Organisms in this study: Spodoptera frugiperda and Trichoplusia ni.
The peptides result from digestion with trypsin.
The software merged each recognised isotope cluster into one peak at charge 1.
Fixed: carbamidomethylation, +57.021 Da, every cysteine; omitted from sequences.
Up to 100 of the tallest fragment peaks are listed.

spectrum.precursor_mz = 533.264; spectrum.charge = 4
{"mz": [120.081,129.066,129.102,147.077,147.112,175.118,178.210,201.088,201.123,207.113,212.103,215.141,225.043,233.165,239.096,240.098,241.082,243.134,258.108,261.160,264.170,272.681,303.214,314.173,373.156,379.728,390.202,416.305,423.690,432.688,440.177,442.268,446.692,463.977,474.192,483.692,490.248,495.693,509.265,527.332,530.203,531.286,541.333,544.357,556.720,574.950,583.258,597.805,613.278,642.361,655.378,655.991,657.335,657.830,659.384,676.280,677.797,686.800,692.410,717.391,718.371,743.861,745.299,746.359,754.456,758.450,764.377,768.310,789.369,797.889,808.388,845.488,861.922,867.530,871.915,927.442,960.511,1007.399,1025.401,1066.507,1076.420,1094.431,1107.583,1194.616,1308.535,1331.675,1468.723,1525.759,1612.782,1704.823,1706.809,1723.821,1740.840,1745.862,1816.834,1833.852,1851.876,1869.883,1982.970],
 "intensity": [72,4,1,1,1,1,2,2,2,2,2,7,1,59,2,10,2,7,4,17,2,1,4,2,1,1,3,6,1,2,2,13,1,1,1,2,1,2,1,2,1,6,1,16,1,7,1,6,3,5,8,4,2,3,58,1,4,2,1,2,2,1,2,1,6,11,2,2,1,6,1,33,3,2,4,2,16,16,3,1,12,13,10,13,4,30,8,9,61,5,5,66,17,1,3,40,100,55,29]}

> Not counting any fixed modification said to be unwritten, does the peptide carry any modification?
No modifications to list.

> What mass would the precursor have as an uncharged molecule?
It is 2129.027 Da, since (m/z − 1.00728) × 4 gives that value.

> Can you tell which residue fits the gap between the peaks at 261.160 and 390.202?
The residue matching the gap of 129.042 is glutamate (E), residue mass 129.043.

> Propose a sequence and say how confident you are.
FLEQSGHHSFDSVDQIRK, 0.99

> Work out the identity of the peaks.
- immonium F, 120.081
- y1-H2O, 129.102
- y1, 147.112
- internal LE-CO, 215.141
- a2, 233.165
- internal EQ-H2O, 240.098
- internal LE, 243.134
- internal EQ, 258.108
- b2, 261.160
- y4-NH3 2+, 264.170
- y4 2+, 272.681
- y2, 303.214
- y6 2+, 379.728
- b3, 390.202
- y3, 416.305
- y12 3+, 490.248
- y4-NH3, 527.332
- y4, 544.357
- y10 2+, 597.805
- y5-NH3, 642.361
- y11-H2O 2+, 657.335
- y11-NH3 2+, 657.830
- y5, 659.384
- b12-H2O 2+, 677.797
- b12 2+, 686.800
- y6, 758.450
- y14-H2O 2+, 797.889
- y7, 845.488
- y15-H2O 2+, 861.922
- y8, 960.511
- y9, 1107.583
- y10, 1194.616
- y11, 1331.675
- y12, 1468.723
- y13, 1525.759
- y14, 1612.782
- y15-NH3, 1723.821
- y15, 1740.840
- y16-H2O, 1851.876
- y16, 1869.883
- y17, 1982.970

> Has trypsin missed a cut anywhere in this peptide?
1 missed: after R17.

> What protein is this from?
Telomerase-binding protein EST1A isoform X1 (LOC113506987, A0A7E5WZL5, Trichoplusia ni), residues 237 to 254.

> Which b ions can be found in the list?
b2, b3 and b12.

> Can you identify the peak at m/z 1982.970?
The ion y17 gives the peak at m/z 1982.970; it corresponds to the last 17 residues (LEQSGHHSFDSVDQIRK), charge 1+.